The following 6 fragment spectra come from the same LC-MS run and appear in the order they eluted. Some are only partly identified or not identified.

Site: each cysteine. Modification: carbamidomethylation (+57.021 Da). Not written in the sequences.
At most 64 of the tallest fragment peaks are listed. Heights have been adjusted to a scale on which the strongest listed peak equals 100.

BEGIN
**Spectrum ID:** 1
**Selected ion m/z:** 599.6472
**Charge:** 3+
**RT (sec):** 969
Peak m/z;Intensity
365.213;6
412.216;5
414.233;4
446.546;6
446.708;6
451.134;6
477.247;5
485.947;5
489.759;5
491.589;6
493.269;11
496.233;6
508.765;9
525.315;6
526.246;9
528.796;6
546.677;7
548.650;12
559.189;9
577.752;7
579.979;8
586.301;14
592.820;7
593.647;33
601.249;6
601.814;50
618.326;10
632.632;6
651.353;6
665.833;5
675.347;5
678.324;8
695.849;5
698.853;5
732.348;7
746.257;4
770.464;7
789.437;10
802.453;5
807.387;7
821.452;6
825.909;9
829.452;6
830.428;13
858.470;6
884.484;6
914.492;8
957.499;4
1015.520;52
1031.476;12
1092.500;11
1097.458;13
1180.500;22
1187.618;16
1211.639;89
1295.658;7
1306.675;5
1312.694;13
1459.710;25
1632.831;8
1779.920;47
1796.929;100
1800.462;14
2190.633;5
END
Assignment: HSIFTPETNPRAGLEK (confidence 90%)
Precursor mass error: -1.1 ppm; Share of listed intensity explained: 37%; Taxon: Homo sapiens
Peak labels:
ion	m/z
p	1796.929
y11	1211.639
p-H2O^3	593.647
b5	586.301
y15^2	830.428
y12	1312.694
y9^2	493.269
b15^2	825.909
b15-H2O	1632.831
y7	770.464
y12-NH3	1295.658
y8	884.484
b13-H2O^2	695.849

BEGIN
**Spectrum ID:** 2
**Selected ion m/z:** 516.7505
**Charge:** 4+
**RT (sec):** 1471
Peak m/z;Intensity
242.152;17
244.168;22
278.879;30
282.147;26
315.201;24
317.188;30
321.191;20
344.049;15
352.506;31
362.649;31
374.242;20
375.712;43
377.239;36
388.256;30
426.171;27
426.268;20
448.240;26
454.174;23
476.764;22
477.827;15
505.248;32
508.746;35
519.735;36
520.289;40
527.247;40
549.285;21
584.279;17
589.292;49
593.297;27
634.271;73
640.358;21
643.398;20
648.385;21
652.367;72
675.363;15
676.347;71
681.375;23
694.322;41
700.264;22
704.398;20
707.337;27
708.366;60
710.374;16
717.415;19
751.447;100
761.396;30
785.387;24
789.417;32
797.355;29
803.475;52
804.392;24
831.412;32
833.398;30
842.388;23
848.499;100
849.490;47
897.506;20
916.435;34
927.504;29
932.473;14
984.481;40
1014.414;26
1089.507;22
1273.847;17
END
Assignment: AEGGQCPSLLFDLRDETR (confidence 60%)
Peak labels:
ion	m/z
y5	676.347
y6	789.417
b7	700.264
y16^2	932.473

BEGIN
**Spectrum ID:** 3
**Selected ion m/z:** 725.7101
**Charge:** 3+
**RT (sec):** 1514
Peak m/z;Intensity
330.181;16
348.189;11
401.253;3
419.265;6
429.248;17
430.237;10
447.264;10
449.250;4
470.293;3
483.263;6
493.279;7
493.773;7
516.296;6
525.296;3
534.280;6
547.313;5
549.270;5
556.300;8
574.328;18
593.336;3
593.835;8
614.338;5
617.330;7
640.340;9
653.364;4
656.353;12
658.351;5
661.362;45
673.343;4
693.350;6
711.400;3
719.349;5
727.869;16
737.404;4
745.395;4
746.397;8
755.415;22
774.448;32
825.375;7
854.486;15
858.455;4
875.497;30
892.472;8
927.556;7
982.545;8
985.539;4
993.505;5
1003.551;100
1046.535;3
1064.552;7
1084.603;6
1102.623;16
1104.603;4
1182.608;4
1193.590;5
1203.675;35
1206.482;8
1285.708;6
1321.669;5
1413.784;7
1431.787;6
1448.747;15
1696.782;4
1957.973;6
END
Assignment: VVNRANTVQEATFQMELPK (confidence 90%)
Precursor mass error: -3.2 ppm; Share of listed intensity explained: 16%; Taxon: Homo sapiens
Peak labels:
ion	m/z
b7	755.415
b8	854.486
b9	982.545
y7	892.472
b10^2	556.300
y9	1064.552
y5	617.330
b9-NH3^2	483.263
y8	993.505
y10	1193.590
y11	1321.669
b11	1182.608
b7-H2O	737.404
y6	745.395
y9-H2O	1046.535
Looks chimeric with: FVTVQTISGTGALR/2 at m/z 725.41, with b4 447.264, y6 574.328, y7 661.362, y8 774.448, y9 875.497, y10 1003.551, y11 1102.623, y12 1203.675

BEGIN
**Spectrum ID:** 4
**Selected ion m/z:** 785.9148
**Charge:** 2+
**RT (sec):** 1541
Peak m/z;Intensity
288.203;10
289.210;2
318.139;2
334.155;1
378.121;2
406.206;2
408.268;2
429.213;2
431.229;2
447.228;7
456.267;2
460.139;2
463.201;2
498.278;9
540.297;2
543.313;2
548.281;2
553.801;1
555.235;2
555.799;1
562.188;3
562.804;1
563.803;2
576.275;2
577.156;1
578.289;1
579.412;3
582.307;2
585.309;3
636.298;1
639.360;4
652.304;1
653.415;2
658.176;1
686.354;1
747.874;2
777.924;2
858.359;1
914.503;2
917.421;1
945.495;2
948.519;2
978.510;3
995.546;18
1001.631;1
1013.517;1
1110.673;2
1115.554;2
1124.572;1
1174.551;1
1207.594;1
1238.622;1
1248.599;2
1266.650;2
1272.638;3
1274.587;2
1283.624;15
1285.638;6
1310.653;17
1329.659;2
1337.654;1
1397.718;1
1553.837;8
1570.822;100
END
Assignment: LFWEPMKVHDIR (confidence 99%)
Precursor mass error: +1.6 ppm; Share of listed intensity explained: 65%
Peak labels:
ion	m/z
p	1570.822
y8	995.546
y10	1310.653
b10	1283.624
y2	288.203
y8^2	498.278
y5	639.360
y8-NH3	978.510
b4	576.275
y4	540.297
int PMKV	456.267
int FWE	463.201
b8-H2O	1013.517
y9-H2O^2	553.801
y9^2	562.804
y9	1124.572

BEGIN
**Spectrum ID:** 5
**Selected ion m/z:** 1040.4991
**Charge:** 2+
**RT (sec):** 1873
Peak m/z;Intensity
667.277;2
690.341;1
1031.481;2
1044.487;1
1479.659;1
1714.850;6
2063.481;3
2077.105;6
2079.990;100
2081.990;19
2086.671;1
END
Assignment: FSMPGFKGEGPEVDMNLPK (confidence 60%)
Peak labels:
ion	m/z
p	2079.990
y16	1714.850
p-H2O^2	1031.481

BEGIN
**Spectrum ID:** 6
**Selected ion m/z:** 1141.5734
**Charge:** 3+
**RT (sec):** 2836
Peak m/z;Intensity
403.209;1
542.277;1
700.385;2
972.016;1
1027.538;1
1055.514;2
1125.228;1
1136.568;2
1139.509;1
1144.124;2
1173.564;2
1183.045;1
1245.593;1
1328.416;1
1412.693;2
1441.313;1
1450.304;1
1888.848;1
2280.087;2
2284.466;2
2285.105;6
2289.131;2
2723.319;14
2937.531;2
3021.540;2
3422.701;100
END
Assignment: VEKELTPEVLQEWLDELEEMMLVVHMPR (confidence 60%)
Peak labels:
ion	m/z
p	3422.701
y22	2723.319
y18	2285.105
b6	700.385
y23^2	1412.693
y3	403.209

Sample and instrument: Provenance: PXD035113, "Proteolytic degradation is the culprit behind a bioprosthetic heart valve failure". Species: Homo sapiens. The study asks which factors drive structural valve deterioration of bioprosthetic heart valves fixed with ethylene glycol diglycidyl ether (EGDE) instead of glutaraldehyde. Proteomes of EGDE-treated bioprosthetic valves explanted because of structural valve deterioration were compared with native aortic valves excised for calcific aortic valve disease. The sample was digested using trypsin. Data were collected on maXis.